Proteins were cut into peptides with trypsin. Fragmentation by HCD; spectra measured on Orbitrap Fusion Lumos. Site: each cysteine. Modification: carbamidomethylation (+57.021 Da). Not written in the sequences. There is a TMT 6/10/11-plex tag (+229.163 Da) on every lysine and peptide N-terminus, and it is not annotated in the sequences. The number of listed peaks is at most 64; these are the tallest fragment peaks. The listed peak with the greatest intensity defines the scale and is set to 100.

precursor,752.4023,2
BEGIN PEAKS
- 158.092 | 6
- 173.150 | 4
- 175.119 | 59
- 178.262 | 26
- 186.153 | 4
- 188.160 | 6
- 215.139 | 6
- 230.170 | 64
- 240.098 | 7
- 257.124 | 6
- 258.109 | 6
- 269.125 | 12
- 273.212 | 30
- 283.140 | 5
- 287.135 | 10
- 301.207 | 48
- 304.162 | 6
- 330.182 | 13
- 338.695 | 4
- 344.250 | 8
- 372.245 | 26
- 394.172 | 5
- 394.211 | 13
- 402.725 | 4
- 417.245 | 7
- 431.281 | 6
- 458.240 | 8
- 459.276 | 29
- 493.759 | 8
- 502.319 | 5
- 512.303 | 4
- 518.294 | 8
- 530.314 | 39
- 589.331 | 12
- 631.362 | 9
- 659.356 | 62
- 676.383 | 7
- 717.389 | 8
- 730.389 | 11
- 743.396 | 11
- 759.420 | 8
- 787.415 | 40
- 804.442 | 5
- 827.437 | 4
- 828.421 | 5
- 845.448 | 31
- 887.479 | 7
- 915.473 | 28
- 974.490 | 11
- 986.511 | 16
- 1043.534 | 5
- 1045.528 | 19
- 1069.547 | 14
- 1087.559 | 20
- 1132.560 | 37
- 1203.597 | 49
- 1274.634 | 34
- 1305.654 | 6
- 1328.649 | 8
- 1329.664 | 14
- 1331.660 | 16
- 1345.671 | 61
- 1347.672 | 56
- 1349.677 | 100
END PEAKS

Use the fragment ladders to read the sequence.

Precursor m/z 752.4023, charge 2+, neutral mass 1502.790 Da.

y fragments, read from the C-terminus, starting with one water and one proton (19.018):
y1 175.119: +156.101 = R
y2 304.162: +129.043 = E
y3 417.245: +113.083 = L/I
y4 518.294: +101.049 = T
y5 589.331: +71.037 = A
y6 717.389: +128.058 = Q
y7 845.448: +128.059 = Q
y8 974.490: +129.042 = E
y9 1045.528: +71.038 = A
y10 1132.560: +87.032 = S
y11 1203.597: +71.037 = A
Step from the final y ion to the whole peptide (MH+): 300.20 = A with the terminal +229.16

b ions, from the N-terminus, starting at a proton (1.007):
b1 301.207: +300.200 = A with the terminal +229.16
b2 372.245: +71.038 = A
b3 459.276: +87.031 = S
b4 530.314: +71.038 = A
b5 659.356: +129.042 = E
b6 787.415: +128.059 = Q
b7 915.473: +128.058 = Q
b8 986.511: +71.038 = A
b9 1087.559: +101.048 = T
From the last b ion to the whole peptide (MH+ - H2O): 398.23 = a stretch that the mass alone does not identify

The peptide that matches is AASAEQQATIER, with a calculated mass of 1502.789 Da. These steps cannot tell L from I.

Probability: 99%
Ion assignments:
175.119 → y1
304.162 → y2
417.245 → y3
518.294 → y4
589.331 → y5
717.389 → y6
845.448 → y7
974.490 → y8
1045.528 → y9
1132.560 → y10
1203.597 → y11
301.207 → b1
372.245 → b2
459.276 → b3
530.314 → b4
659.356 → b5
787.415 → b6
915.473 → b7
986.511 → b8
1087.559 → b9
158.092 → y1-17
287.135 → y2-17
827.437 → y7-18
828.421 → y7-17
512.303 → b4-18
1069.547 → b9-18
273.212 → a1
344.250 → a2
431.281 → a3
502.319 → a4
631.362 → a5
759.420 → a6
887.479 → a7
743.396 → prec-18^2
215.139 → internal TI
240.098 → internal EQ-18
257.124 → internal QQ
258.109 → internal EQ
230.170 → whole tag